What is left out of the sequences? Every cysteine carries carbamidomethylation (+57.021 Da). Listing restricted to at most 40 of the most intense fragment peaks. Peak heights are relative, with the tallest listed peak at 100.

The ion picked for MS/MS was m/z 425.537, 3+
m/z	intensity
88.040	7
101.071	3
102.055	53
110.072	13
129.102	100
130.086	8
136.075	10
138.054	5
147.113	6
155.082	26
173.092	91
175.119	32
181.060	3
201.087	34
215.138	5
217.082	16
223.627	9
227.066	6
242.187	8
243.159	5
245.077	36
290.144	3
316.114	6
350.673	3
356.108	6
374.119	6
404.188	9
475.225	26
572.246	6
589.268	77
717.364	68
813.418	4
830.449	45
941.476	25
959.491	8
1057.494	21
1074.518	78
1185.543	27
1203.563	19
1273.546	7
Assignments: 175.119 (y1+), 290.144 (y2+), 404.188 (y3+), 475.225 (y4+), 589.268 (y5+), 717.364 (y6+), 830.449 (y7+), 959.491 (y8+), 1074.518 (y9+), 1203.563 (y10+), 201.087 (b2+), 316.114 (b3+), 572.246 (y5-NH3+), 350.673 (y6-NH3++), 813.418 (y7-NH3+), 941.476 (y8-H2O+), 1057.494 (y9-NH3+), 1185.543 (y10-H2O+), 173.092 (a2+), 217.082 (internal ED-CO), 227.066 (internal ED-H2O), 242.187 (internal LK), 245.077 (internal ED), 356.108 (internal EDE-H2O), 374.119 (internal EDE), 88.040 (Imm-D), 102.055 (Imm-E)
Top candidate: AEDELKNANDR
Assignment confidence: very high
Modified residues: none | Theoretical neutral mass: 1273.5899 Da | Explained intensity: 78% | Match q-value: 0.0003 | Protein: Tropomyosin (NEMVEDRAFT_v1g237239, Q6S5G5) | Position in protein: 25-35 | Taxon: Nematostella vectensis | Measured neutral mass: 1273.589 Da | Residues the ladder does not order: none

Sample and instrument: Species sampled: Nematostella vectensis. The sample was digested using trypsin. Instrument | Q Exactive. These are deconvoluted peaks, so an ion of higher charge, the precursor included, can appear at its 1+ m/z.